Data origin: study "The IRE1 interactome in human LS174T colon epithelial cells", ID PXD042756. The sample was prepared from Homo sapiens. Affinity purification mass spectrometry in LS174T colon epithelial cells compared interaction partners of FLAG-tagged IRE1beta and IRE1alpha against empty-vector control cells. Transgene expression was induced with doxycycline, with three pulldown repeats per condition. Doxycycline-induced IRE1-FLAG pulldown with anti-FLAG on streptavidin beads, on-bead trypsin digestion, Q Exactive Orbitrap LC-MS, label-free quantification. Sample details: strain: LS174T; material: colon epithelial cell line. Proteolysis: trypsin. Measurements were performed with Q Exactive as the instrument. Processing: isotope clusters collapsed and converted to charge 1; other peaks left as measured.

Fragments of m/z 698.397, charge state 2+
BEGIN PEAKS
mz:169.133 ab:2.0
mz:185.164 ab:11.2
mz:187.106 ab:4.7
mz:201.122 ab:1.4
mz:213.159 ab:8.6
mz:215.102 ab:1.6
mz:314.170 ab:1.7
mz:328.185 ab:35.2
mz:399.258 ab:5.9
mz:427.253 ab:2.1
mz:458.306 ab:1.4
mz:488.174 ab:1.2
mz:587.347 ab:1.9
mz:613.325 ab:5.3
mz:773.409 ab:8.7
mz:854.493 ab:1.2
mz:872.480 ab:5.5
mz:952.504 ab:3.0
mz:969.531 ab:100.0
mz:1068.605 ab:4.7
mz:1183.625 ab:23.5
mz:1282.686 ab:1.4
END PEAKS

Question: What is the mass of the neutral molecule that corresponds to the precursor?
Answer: Taking the proton mass 1.00728 off the m/z and then multiplying by 2 gives 1394.779 Da.

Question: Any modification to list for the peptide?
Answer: None to report.

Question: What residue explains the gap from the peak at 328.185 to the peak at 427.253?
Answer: That is a gap of 99.068, so it matches valine (V) (residue mass 99.068).

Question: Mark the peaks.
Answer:
- 458.306: y4
- 587.347: y5
- 773.409: y7
- 872.480: y8
- 969.531: y9
- 1068.605: y10
- 1183.625: y11
- 1282.686: y12
- 213.159: b2
- 328.185: b3
- 427.253: b4
- 952.504: y9-NH3
- 185.164: a2
- 399.258: a4
- 187.106: int. VD-CO
- 215.102: int. VD
- 314.170: int. VDV

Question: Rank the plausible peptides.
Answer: IVDVPVGEELLGR (almost certain)

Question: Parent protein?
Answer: ATP synthase F(1) complex subunit alpha, mitochondrial (ATP5F1A, P25705), residues 137 to 149.

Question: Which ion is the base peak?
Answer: The ion at m/z 969.531 is y9, corresponding to the last 9 residues (PVGEELLGR), charge 1+.